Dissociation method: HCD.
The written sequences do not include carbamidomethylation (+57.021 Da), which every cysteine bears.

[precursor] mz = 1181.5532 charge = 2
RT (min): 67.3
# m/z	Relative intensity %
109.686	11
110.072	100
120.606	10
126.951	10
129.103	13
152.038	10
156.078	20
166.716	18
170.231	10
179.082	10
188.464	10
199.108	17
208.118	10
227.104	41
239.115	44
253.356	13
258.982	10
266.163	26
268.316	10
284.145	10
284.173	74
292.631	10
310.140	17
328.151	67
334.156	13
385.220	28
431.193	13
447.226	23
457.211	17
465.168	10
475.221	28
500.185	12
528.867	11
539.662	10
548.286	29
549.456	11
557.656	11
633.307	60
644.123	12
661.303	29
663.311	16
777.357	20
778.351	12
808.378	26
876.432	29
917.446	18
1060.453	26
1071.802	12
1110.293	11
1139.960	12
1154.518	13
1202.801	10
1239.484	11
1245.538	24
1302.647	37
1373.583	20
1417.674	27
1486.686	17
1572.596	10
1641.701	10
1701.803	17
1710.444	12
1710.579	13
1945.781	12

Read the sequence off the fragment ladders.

The precursor has m/z 1181.5532 and charge 2+, which gives a neutral mass of 2361.092 Da.

Reading the y ions from the C-terminus, with water plus a proton (19.018) as the start:
y2 284.173: +265.155 = a gap (could be H + K, in either order)
y3 385.220: +101.047 = T
y4 548.286: +163.066 = Y
y5 663.311: +115.025 = D
y6 777.357: +114.046 = N
y7 876.432: +99.075 = V
y ion 1302.647: +426.215 = an open gap
y ion 1417.674: +115.027 = D
y ion 1701.803: +284.129 = a gap (could be F + H, in either order)
The gap from the last y ion to the whole peptide (MH+) is 660.30, which corresponds to an open gap

Starting from a proton (1.007), the b series reads from the N-terminus:
b2 227.104: +226.097 = a gap (could be E + P, in either order)
b3 328.151: +101.047 = T
b4 475.221: +147.070 = F
b5 661.303: +186.082 = W
b6 808.378: +147.075 = F
b8 1060.453: +252.075 = a gap (could be D + H, in either order)
b10 1245.538: +185.085 = a gap (could be A + N, or G + Q, in either order)
b11 1373.583: +128.045 = Q
b12 1486.686: +113.103 = L/I

Joining the ladders at b 808.378 and y 1417.674: 137.05 = H

These steps get as far as (226.097 Da)TFWFHD(185.085 Da)QLVNDYT(265.155 Da), leaving the gaps open. Each L may be isoleucine.

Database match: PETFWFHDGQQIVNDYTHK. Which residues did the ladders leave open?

Gap 226.097 -> PE (226.095)
Gap 185.085 -> GQ (185.080)
Gap 265.155 -> HK (265.154)
Whole peptide: calculated 2361.081 Da, measured 2361.092.

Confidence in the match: confident
Interpreted peaks:
110.072,Imm-H
284.173,y2
328.151,b3
633.307,a5
239.115,int(TH)
227.104,b2
1302.647,y11
548.286,y4
661.303,b5
876.432,y7
475.221,b4
385.220,y3
1417.674,y12
808.378,b6
1060.453,b8
266.163,y2-H2O
1245.538,b10
447.226,a4
777.357,y6
1373.583,b11
457.211,b4-H2O
310.140,b3-H2O
1701.803,y14
199.108,a2
1486.686,b12
663.311,y5
129.103,y1-H2O
334.156,int(FW)